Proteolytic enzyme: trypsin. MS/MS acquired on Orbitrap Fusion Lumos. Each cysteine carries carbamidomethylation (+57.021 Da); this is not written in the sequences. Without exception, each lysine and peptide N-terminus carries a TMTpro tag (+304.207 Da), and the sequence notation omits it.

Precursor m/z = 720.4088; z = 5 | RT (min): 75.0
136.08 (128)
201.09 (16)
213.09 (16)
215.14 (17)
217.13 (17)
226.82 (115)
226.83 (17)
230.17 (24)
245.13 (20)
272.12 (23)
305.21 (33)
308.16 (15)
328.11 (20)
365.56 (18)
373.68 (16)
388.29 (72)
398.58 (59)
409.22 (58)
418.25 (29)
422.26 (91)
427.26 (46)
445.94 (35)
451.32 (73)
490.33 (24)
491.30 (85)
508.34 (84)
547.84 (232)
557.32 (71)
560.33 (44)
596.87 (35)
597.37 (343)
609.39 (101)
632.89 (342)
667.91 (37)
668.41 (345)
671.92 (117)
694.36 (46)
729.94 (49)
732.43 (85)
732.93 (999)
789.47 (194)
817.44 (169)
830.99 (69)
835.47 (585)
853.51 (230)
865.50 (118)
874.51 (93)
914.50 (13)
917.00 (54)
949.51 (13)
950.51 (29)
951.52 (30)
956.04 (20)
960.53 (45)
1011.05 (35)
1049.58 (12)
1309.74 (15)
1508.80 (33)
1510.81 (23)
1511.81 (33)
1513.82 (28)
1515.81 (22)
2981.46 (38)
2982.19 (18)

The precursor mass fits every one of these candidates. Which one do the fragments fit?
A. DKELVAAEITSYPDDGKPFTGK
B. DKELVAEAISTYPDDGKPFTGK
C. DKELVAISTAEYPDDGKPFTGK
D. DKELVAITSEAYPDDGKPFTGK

A = DKELVAAEITSYPDDGKPFTGK. Ion types: b and y; matched: 18 for A, 16 for B, 13 for C and 13 for D.

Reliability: 99%
Matched peaks: 136.08 is imm Y | 201.09 is AE internal | 213.09 is PD internal | 215.14 is IT internal | 217.13 is PF-CO internal | 245.13 is PF internal | 272.12 is AAE internal | 305.21 is cleaved tag | 328.11 is PDD internal | 418.25 is y5-H2O(2+) | 427.26 is y5(2+) | 451.32 is y1 | 490.33 is y2-H2O | 491.30 is b3(2+) | 508.34 is y2 | 547.84 is b4(2+) | 557.32 is y10(3+) | 597.37 is b5(2+) | 609.39 is y3 | 632.89 is b6(2+) | 668.41 is b7(2+) | 671.92 is y7(2+) | 732.93 is b8(2+) | 789.47 is b9(2+) | 817.44 is PDDGK internal | 830.99 is b10-H2O(2+) | 835.47 is y10(2+) | 853.51 is y5 | 874.51 is b11-H2O(2+) | 917.00 is y11(2+) | 951.52 is y12-H2O(2+) | 956.04 is b12-H2O(2+) | 960.53 is y12(2+) | 1011.05 is y13(2+)